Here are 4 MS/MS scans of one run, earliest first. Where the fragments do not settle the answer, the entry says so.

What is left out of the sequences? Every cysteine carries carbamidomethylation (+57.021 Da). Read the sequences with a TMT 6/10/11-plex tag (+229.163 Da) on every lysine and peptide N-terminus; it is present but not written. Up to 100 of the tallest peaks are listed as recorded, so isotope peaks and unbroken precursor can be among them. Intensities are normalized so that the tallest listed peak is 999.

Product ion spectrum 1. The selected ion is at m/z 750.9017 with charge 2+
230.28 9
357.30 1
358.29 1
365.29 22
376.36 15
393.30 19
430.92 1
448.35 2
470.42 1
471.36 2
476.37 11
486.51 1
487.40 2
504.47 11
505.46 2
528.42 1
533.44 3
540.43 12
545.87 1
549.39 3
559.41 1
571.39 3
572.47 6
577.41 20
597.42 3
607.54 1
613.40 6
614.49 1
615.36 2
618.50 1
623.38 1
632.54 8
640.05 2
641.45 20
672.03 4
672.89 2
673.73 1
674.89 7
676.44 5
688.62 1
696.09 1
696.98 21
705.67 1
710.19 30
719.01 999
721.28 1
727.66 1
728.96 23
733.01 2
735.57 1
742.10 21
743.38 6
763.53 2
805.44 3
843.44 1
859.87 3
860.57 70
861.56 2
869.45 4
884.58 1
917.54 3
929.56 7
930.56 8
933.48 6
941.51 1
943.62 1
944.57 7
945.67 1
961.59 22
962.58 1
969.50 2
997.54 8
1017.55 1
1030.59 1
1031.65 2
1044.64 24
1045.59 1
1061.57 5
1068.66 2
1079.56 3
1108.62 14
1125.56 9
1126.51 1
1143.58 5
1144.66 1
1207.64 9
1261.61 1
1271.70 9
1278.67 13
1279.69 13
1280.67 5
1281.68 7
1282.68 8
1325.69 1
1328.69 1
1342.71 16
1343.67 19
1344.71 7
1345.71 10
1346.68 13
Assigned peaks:
mz,ion
860.57,y5
961.59,y6
641.45,b3
365.29,a1
742.10,precursor-H2O++
861.56,y5 M+1
962.58,y6 M+1
Call: YM(ox)TPMQQK - 90%
Modified residues: oxidation on M2
Formula: C60[13C]8H111N13[15N]2O18S2
Calculated mass: 1499.7882 Da
Taxon: Homo sapiens

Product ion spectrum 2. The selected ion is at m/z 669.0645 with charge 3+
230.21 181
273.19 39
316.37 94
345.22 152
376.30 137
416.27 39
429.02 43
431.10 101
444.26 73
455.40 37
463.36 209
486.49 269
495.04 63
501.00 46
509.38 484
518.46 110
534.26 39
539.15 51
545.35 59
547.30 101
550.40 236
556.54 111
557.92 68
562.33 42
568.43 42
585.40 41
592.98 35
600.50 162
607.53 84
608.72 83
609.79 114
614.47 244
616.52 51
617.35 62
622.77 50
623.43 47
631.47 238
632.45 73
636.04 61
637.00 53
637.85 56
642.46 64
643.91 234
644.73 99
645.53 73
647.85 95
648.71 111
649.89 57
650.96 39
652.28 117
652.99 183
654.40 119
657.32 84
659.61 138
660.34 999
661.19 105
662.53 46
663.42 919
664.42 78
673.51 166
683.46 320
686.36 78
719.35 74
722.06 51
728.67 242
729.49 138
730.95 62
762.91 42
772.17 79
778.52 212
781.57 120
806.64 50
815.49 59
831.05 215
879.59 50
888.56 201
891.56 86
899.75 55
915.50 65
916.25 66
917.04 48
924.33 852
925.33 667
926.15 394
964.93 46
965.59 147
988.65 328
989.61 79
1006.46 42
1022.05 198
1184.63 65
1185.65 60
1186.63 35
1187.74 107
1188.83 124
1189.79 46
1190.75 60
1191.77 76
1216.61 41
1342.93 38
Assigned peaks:
mz,ion
376.30,y1
463.36,y2
550.40,y3
778.52,y5
891.56,y6
988.65,y7
495.04,y7++
673.51,y8++
730.95,y9++
781.57,y10++
831.05,y11++
345.22,b1
444.26,b2
545.35,b3
660.34,b4
509.38,b5++
557.92,b6++
614.47,b7++
1342.93,b8
728.67,b9++
772.17,b10++
815.49,b11++
642.46,b4-H2O
416.27,a2
661.19,b4 M+1
Call: DVTDKPLDLSSK - 99%
Modified residues: only the fixed ones
Formula: C80[13C]12H156N17[15N]3O28
Calculated mass: 2004.1712 Da
Taxon: Homo sapiens

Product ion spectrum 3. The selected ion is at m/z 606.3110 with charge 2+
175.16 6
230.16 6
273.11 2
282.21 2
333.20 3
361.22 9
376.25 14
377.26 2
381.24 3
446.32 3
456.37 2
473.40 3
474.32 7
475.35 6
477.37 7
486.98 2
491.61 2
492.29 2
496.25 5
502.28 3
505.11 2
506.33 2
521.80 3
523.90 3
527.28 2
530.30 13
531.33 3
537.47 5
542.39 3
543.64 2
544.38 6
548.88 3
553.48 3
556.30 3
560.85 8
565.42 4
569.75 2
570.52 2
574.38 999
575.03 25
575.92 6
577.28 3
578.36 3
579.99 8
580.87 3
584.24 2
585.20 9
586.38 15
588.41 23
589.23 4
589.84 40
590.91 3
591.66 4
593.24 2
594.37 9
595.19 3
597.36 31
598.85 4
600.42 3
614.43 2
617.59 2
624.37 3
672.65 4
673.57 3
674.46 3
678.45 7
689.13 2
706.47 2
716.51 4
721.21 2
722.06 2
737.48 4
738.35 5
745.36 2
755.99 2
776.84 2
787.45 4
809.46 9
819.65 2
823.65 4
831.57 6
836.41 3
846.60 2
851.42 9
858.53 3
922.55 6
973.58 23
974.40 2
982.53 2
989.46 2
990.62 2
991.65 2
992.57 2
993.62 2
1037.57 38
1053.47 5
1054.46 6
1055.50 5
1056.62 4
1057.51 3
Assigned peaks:
mz,ion
1037.57,b7
597.36,precursor-H2O++
Call: M(ox)IGMMLDR - 30% or MIGM(ox)MLDR - 15% or MIGMM(ox)LDR - 15%

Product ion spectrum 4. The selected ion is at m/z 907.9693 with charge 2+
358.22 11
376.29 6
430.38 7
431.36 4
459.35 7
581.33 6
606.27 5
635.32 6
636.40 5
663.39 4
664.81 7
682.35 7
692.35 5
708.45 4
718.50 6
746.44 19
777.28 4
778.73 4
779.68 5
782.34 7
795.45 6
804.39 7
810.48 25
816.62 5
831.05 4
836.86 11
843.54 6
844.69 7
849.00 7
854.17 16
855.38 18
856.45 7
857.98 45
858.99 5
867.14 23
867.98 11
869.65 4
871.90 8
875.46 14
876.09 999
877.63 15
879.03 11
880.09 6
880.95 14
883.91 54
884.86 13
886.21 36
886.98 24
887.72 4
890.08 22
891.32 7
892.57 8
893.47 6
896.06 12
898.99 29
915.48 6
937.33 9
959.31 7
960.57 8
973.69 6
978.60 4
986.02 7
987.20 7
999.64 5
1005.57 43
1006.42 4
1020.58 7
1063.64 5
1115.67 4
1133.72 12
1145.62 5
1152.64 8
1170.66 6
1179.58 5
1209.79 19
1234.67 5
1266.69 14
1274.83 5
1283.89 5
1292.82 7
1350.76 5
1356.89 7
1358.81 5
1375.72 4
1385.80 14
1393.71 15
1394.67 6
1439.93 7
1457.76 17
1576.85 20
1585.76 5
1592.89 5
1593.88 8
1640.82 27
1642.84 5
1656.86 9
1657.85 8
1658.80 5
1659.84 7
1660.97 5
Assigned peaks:
mz,ion
1005.57,y8
810.48,b5
1640.82,b12
898.99,precursor-H2O++
1006.42,y8 M+1
Call: QTM(ox)GFPLLTYQDR - 90%
Modified residues: oxidation on M3
Formula: C78[13C]4H128N19[15N]O24S
Calculated mass: 1813.9236 Da
Taxon: Homo sapiens

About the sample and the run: Sampled organism(s): Homo sapiens. The sample: run type: fraction series; strain: Jurkat; material: cells; health: T-cell acute lymphoblastic leukemia cell line; time: 4 hours; tmt channels: vehicle (DMSO) x3, ALV1 1 µM, ALV2 1 µM; fraction: 10. Peptides were produced with trypsin as the protease. MS/MS on Orbitrap Fusion Lumos, fragmentation by CID. Expect fragment mass errors of up to 0.5 m/z.